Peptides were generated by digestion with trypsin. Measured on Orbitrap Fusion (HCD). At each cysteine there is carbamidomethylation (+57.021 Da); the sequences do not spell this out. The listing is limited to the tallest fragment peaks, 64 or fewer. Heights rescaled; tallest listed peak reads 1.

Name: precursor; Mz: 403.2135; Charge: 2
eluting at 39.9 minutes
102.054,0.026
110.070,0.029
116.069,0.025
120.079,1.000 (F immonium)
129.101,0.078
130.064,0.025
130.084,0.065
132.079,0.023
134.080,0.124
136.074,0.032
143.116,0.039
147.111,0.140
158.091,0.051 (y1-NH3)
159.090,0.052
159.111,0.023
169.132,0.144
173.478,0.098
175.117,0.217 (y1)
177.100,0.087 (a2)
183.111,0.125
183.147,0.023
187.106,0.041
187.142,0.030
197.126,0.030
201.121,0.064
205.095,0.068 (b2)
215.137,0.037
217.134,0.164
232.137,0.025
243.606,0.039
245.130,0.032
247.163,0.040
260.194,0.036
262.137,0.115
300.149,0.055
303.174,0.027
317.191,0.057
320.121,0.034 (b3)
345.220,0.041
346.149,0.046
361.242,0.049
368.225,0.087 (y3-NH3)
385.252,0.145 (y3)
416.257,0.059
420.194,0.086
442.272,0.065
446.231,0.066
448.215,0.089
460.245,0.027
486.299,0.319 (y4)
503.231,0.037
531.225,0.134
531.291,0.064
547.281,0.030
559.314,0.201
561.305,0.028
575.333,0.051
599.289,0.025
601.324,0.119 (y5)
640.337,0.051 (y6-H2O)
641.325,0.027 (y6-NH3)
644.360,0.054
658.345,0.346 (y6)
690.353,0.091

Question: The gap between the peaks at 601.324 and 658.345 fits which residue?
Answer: The distance between the peaks is 57.021, which fits the residue mass of glycine (G), 57.021.

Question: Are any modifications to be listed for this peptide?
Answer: Nope.

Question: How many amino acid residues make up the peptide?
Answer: Residue count: 7.

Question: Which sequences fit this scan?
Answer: FGDTPLR
Conf.: firm, 99%
Another precursor seems to contribute: IMLEAAR, charge 2, m/z 402.23; its peaks: 245.130: b2, 317.191: y3, 446.231: y4, 559.314: y5, 690.353: y6